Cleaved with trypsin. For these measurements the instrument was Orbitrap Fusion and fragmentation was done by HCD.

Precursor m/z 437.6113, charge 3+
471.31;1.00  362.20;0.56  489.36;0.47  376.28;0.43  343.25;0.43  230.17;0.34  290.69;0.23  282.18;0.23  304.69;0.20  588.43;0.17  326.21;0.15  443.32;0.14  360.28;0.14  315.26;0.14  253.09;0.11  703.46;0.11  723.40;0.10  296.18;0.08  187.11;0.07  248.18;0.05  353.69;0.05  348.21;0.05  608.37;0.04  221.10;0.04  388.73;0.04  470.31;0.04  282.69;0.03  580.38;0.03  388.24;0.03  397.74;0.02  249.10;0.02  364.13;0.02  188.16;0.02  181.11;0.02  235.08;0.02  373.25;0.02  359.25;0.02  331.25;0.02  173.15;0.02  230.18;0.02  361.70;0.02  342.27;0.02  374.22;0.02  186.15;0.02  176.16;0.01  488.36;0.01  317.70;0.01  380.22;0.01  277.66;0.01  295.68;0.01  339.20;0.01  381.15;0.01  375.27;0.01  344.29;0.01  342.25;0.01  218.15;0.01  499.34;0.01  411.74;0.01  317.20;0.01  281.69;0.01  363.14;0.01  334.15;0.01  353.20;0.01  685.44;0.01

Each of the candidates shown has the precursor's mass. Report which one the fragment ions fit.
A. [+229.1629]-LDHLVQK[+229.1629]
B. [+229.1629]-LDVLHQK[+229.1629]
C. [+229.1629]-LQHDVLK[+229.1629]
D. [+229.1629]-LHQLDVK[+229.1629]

Option: C; peptide: [+229.1629]-LQHDVLK[+229.1629].

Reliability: 99%
Fragment assignments: 376.28 y1, 489.36 y2, 588.43 y3, 703.46 y4, 343.25 b1, 471.31 b2, 608.37 b3, 304.69 b3 2+, 723.40 b4, 362.20 b4 2+, 411.74 b5 2+, 359.25 y1-NH3, 685.44 y4-H2O, 295.68 b3-H2O 2+, 296.18 b3-NH3 2+, 353.20 b4-H2O 2+, 353.69 b4-NH3 2+, 315.26 a1, 443.32 a2, 580.38 a3, 253.09 int(HD), 381.15 int(QHD), 230.17 whole tag